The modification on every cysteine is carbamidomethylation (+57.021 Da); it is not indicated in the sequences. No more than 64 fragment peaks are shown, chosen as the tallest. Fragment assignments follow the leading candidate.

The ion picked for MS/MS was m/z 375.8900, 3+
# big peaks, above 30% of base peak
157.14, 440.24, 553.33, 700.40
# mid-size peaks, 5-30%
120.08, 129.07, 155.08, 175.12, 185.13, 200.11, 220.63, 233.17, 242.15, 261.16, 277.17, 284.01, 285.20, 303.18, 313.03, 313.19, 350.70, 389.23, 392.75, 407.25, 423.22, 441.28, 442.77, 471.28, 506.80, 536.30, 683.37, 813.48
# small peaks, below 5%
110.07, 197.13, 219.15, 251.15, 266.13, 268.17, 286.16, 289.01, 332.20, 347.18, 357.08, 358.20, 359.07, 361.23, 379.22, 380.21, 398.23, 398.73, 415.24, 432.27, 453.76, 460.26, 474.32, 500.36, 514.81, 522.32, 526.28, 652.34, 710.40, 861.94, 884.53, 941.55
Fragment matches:
  175.12 y1 +R
  303.18 y2 +Q
  440.24 y3 +H
  220.63 y3++
  553.33 y4 +L
  277.17 y4++
  700.40 y5 +F
  350.70 y5++
  813.48 y6 +L
  407.25 y6++
  884.53 y7 +A
  442.77 y7++
  941.55 y8 +G
  471.28 y8++
  506.80 y9++ +A
  185.13 b2 +LA
  242.15 b3 +G
  313.19 b4 +A
  286.16 y2-NH3
  423.22 y3-NH3
  536.30 y4-NH3
  683.37 y5-NH3
  398.73 y6-NH3++
  157.14 a2
  285.20 a4
  129.07 int AG
  200.11 int AGA
  233.17 int LF-CO
  251.15 int LH
  261.16 int LF
  266.13 int HQ
  332.20 int ALF
  379.22 int LHQ
  389.23 int GALF
  398.23 int FLH
  526.28 int FLHQ
  110.07 H immonium
  120.08 F immonium
Assignment: LAGALFLHQR (confidence 0.99)
PTMs: none | Molecular formula: C52H84N16O12 | Backbone bonds with an ion: 9 of 9 | Source protein: CD27 antigen (CD27, P26842) | Taxon: Homo sapiens | Observed mass: 1124.648 Da

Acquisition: The sample originates from Homo sapiens. Fragmentation technique: HCD.